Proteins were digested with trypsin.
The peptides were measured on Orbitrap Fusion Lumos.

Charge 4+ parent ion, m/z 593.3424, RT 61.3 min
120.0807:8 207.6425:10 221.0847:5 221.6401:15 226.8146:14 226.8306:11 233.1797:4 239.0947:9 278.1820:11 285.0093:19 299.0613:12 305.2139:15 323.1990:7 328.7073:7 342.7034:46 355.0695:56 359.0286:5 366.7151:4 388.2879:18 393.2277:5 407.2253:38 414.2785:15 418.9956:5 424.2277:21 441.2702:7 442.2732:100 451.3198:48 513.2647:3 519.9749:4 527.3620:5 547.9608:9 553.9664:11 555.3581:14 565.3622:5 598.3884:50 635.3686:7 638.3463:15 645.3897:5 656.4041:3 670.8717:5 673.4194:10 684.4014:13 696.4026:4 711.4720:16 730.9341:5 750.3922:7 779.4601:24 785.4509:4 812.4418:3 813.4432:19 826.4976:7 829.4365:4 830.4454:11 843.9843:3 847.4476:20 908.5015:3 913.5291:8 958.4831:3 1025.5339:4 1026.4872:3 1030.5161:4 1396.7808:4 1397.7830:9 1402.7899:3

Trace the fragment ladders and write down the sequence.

Precursor m/z 593.3424 at 4+ works out to 2369.340 Da neutral mass.

y series read C-terminus first; origin at water plus a proton (19.018):
y1 451.3198: +432.3020 = K(+304.21)
y2 598.3884: +147.0686 = F
y3 711.4720: +113.0836 = L/I
y4 826.4976: +115.0256 = D
y5 913.5291: +87.0315 = S
Taking the last y ion from MH+ leaves 1456.82 = residues left unassigned

In the b series, reading runs from the N-terminus and begins at a proton (1.007):
b1 442.2732: +441.2659 = H with the terminal +304.21
b2 555.3581: +113.0849 = L/I
b3 684.4014: +129.0433 = E
b4 813.4432: +129.0418 = E

Given the precursor mass, the b ion at 813.4432 and the y ion at 913.5291 break bonds that are 644.38 apart: residues left unassigned

Result: [+304.2071]-HLEE<gap 644.38>SDLFK[+304.2071], incomplete where a mass is shown. L stands for leucine or isoleucine, which have the same mass.

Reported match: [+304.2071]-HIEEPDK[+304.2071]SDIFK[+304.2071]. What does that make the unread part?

Gap 644.38 -> PDK[+304.2071] (644.382)
The peptide's calculated mass is 2369.341 Da.

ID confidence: high
Annotated peaks:
ion	m/z
b1	442.2732
y2	598.3884
y1	451.3198
b3++	342.7034
b4++	407.2253
y8++	779.4601
internal PDK[+304.2071]SD	847.4476
b4	813.4432
y3	711.4720
a1	414.2785
tag ion	305.2139
b1++	221.6401
b2	555.3581
b3	684.4014
b2++	278.1820
b9++	830.4454
b9+++	553.9664
y6++	673.4194
imm F	120.0807
y5	913.5291
y4	826.4976
internal DK[+304.2071]SD	750.3922
internal DK[+304.2071]S	635.3686
y7++	730.9341
internal PDK[+304.2071]	645.3897
a2	527.3620
a4	785.4509
y8+++	519.9749
b6++	513.2647
y10++	908.5015
y9++	843.9843
a3	656.4041